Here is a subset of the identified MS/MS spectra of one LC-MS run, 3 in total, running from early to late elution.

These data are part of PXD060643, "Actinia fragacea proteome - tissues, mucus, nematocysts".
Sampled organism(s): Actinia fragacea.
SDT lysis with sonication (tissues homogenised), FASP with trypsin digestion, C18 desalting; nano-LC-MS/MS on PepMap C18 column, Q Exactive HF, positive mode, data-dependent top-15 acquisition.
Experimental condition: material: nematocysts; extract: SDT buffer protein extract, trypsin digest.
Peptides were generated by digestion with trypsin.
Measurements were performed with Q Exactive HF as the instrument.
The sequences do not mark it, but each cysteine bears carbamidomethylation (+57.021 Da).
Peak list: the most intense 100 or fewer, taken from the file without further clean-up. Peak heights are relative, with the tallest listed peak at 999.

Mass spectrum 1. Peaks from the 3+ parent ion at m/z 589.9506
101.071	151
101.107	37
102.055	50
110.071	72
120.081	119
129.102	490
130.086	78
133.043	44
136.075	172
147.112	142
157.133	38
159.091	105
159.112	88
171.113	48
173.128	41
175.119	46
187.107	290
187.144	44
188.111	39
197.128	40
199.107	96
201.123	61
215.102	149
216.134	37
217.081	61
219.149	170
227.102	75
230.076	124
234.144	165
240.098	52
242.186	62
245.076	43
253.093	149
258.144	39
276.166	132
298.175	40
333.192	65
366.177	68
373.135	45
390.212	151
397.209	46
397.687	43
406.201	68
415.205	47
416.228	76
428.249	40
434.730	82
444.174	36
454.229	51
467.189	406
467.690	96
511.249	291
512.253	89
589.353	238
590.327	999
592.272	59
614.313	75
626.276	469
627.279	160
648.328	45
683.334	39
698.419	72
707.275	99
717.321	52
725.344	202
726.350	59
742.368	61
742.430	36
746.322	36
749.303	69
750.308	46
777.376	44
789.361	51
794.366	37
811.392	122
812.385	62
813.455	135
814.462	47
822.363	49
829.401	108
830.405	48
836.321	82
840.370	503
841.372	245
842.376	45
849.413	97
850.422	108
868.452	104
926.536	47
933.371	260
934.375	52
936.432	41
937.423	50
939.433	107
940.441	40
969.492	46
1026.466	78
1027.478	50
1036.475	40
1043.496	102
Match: LKDEQQSVDVDGGYSK (prob. 99%)
Annotated peaks:
* 840.370 = y_8
* 129.102 = y_1-H2O
* 626.276 = y_6
* 511.249 = y_5
* 841.372 = y_8 M+1
* 725.344 = y_7
* 136.075 = immonium Y
* 234.144 = y_2
* 627.279 = y_6 M+1
* 101.071 = immonium Q
* 147.112 = y_1
* 230.076 = internal DGG
* 811.392 = b_7-H2O
* 829.401 = b_7
* 939.433 = y_9
* 1043.496 = b_9
* 199.107 = y_3 2+
* 512.253 = y_5 M+1
* 130.086 = y_1-NH3
* 1026.466 = y_10
* 614.313 = b_5
* 406.201 = b_7-H2O 2+
* 242.186 = b_2
* 742.368 = b_6
* 726.350 = y_7 M+1
* 454.229 = y_4
* 1027.478 = y_10 M+1
* 102.055 = immonium E
* 822.363 = y_8-H2O
* 830.405 = b_7 M+1
* 415.205 = b_7 2+
* 397.209 = y_3
* 842.376 = y_8 M+2
* 373.135 = internal DEQ
* 940.441 = y_9 M+1
* 101.107 = immonium K
* 216.134 = y_2-H2O

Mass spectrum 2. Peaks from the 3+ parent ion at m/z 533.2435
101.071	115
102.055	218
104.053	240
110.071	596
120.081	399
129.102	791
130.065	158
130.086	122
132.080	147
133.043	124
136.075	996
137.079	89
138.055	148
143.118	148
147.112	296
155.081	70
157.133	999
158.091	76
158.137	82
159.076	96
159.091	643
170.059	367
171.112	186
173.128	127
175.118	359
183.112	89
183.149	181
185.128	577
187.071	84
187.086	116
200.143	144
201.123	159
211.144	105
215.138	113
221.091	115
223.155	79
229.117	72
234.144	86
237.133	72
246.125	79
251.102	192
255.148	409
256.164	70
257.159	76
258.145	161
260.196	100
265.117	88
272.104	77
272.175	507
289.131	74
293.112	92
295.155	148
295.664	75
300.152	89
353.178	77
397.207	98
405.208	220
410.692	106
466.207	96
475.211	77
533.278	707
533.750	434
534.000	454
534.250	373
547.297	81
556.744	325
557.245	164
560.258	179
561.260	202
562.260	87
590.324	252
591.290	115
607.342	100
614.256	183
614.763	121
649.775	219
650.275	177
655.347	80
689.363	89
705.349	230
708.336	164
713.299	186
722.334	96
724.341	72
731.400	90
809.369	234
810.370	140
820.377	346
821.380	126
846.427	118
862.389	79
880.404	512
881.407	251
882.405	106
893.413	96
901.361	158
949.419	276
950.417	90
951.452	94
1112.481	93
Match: WLADYEDDGKTER (prob. 99%)
Annotated peaks:
* 136.075 = immonium Y
* 159.091 = immonium W
* 272.175 = a_2
* 175.118 = y_1
* 820.377 = y_7
* 556.744 = y_9 2+
* 949.419 = y_8
* 590.324 = y_5
* 705.349 = y_6
* 405.208 = y_3
* 649.775 = y_11 2+
* 102.055 = immonium E
* 614.256 = y_10 2+
* 650.275 = y_11 2+ M+1
* 557.245 = y_9 2+ M+1
* 821.380 = y_7 M+1
* 614.763 = y_10 2+ M+1
* 410.692 = y_7 2+
* 466.207 = y_8-H2O 2+
* 1112.481 = y_9
* 950.417 = y_8 M+1
* 300.152 = internal LAD
* 137.079 = immonium Y M+1
* 475.211 = y_8 2+
* 353.178 = y_6 2+
* 158.091 = y_1-NH3
* 295.664 = y_5 2+

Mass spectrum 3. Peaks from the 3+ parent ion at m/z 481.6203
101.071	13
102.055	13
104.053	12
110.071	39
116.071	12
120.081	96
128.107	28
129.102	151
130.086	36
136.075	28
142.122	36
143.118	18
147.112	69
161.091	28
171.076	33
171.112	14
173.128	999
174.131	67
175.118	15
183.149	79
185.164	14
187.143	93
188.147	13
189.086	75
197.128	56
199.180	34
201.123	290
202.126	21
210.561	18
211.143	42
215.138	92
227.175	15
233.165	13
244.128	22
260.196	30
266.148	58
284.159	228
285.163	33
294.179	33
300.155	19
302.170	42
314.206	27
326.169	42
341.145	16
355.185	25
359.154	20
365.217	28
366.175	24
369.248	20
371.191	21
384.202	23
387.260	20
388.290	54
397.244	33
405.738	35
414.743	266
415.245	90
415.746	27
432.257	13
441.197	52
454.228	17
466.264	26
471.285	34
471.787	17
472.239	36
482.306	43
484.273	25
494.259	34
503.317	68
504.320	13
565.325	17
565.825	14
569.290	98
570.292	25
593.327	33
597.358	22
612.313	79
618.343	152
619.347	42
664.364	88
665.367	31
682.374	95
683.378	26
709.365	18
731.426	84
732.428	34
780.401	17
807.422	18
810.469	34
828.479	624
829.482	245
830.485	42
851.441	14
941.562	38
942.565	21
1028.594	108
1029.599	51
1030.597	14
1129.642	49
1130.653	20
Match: SLITSLPIDDKLK (prob. 99%)
Annotated peaks:
* 173.128 = a_2
* 828.479 = y_7
* 201.123 = b_2
* 414.743 = y_7 2+
* 829.482 = y_7 M+1
* 284.159 = internal ITS-H2O
* 618.343 = y_5
* 129.102 = y_1-H2O
* 1028.594 = y_9
* 569.290 = internal PIDDK
* 682.374 = internal PIDDKL
* 187.143 = internal IT-CO
* 215.138 = internal IT
* 415.245 = y_7 2+ M+1
* 731.426 = y_6
* 183.149 = internal LP-CO
* 189.086 = internal TS
* 147.112 = y_1
* 503.317 = y_4
* 174.131 = a_2 M+1
* 197.128 = internal IT-H2O
* 388.290 = y_3
* 441.197 = internal PIDD
* 1029.599 = y_9 M+1
* 1129.642 = y_10
* 326.169 = internal PID
* 619.347 = y_5 M+1
* 302.170 = internal ITS
* 211.143 = internal LP
* 830.485 = y_7 M+2
* 941.562 = y_8
* 130.086 = y_1-NH3
* 472.239 = internal IDDK
* 405.738 = y_7-H2O 2+
* 810.469 = y_7-H2O
* 732.428 = y_6 M+1
* 471.285 = y_8 2+
* 199.180 = internal LI-CO
* 171.076 = internal TS-H2O
* 397.244 = b_4-H2O
* 285.163 = internal ITS-H2O M+1
* 260.196 = y_2
* 161.091 = internal TS-CO
* 314.206 = b_3
* 415.746 = y_7 2+ M+2
* 683.378 = internal PIDDKL M+1
* 484.273 = b_5-H2O
* 570.292 = internal PIDDK M+1
* 597.358 = b_6-H2O
* 244.128 = internal DK
* 202.126 = b_2 M+1
* 942.565 = y_8 M+1
* 1130.653 = y_10 M+1
* 359.154 = internal DDK
* 471.787 = y_8 2+ M+1
* 565.325 = y_10 2+
* 227.175 = internal LI
* 565.825 = y_10 2+ M+1
* 1030.597 = y_9 M+2
* 504.320 = y_4 M+1
* 188.147 = internal IT-CO M+1